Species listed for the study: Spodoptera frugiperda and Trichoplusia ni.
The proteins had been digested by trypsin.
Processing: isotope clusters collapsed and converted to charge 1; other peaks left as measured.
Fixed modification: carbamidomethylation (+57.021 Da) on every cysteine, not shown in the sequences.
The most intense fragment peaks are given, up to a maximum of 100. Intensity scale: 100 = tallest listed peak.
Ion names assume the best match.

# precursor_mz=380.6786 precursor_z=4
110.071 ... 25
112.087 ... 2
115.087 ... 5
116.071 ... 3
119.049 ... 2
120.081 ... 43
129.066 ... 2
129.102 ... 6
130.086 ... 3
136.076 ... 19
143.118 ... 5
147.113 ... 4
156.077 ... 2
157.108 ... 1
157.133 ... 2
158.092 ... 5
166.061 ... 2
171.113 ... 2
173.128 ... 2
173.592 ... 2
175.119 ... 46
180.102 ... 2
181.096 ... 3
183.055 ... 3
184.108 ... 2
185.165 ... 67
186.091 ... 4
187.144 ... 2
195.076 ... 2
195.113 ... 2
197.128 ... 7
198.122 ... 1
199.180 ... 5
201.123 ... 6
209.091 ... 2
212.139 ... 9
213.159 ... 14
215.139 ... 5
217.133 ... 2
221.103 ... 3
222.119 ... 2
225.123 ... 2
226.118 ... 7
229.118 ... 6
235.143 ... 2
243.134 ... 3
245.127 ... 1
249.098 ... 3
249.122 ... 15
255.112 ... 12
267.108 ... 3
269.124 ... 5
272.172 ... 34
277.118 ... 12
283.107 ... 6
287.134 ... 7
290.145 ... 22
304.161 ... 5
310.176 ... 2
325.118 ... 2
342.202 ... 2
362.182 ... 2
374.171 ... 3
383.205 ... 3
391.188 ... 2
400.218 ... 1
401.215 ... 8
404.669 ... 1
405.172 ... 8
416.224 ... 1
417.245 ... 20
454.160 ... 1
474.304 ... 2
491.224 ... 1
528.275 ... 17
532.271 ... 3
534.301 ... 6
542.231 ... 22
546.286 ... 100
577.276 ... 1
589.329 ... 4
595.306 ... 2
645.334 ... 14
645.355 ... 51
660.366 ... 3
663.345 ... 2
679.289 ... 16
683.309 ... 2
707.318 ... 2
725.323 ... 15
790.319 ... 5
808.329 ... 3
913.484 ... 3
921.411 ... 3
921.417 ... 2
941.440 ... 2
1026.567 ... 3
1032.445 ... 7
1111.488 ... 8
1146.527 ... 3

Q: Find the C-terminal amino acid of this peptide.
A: Arginine, R.

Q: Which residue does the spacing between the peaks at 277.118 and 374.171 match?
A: The residue matching the gap of 97.053 is proline (P), residue mass 97.053.

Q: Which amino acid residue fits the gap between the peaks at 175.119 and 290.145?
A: It works out to 115.026, which fits aspartate (D) (residue mass 115.027).

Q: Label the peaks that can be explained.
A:
175.119 y1
290.145 y2
405.172 y3
542.231 y4
679.289 y5
808.329 y6
404.669 y6++
921.417 y7
1146.527 y9
277.118 b2
374.171 b3
157.108 y1-H2O
158.092 y1-NH3
790.319 y6-H2O
1032.445 y8-NH3
249.122 a2
110.071 imm. H
112.087 imm. R-NH3
120.081 imm. F

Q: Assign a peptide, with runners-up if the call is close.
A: FEPPQIEHHDDR 99%

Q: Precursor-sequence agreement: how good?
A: Taking 380.6786 as the calculated m/z, the error equals +0.1 ppm.

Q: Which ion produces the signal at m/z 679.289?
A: The m/z 679.289 peak is y5, meaning the last 5 residues (HHDDR), charge 1+.

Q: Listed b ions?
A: b2 and b3.

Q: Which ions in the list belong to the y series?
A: y1, y2, y3, y4, y5, y6, y7 and y9.